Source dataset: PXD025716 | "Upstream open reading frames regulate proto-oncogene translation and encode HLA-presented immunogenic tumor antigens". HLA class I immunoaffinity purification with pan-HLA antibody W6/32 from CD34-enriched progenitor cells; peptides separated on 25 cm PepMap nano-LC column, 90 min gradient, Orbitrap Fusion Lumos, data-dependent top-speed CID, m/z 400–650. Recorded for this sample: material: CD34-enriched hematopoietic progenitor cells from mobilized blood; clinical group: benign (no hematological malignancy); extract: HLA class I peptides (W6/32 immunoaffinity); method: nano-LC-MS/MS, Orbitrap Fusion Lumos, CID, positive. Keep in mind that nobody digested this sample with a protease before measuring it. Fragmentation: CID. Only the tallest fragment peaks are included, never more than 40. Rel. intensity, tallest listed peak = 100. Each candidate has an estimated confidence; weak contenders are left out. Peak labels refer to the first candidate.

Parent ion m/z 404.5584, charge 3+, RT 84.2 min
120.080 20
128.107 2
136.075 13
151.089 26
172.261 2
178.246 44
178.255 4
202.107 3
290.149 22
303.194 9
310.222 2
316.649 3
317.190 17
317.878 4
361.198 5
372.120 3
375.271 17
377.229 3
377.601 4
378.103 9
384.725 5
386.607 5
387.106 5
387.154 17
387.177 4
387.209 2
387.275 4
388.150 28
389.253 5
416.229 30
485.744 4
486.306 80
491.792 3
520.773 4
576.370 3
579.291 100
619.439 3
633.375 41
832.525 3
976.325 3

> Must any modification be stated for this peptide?
No, none to report.

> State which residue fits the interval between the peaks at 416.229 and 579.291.
The residue matching the gap of 163.062 is tyrosine (Y), residue mass 163.063.

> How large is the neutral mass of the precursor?
1210.653 Da, the result of (m/z minus 1.00728) times 3.

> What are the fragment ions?
120.080 imm. F, 136.075 imm. Y, 290.149 y4 2+, 317.190 b5 2+, 389.253 b3, 416.229 y3, 485.744 y7 2+, 486.306 b4, 579.291 y4, 633.375 b5

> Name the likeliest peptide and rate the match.
KLFPFYFHI (0.98)

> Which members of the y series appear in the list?
y3, y4 and y7.

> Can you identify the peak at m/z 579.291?
Identity of m/z 579.291: y4 - the last 4 residues (YFHI), charge 1+.

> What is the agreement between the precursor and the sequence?
With a calculated m/z of 404.5586, the error comes to -0.4 ppm.

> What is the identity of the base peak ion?
The ion y4 accounts for m/z 579.291: the last 4 residues (YFHI), charge 1+.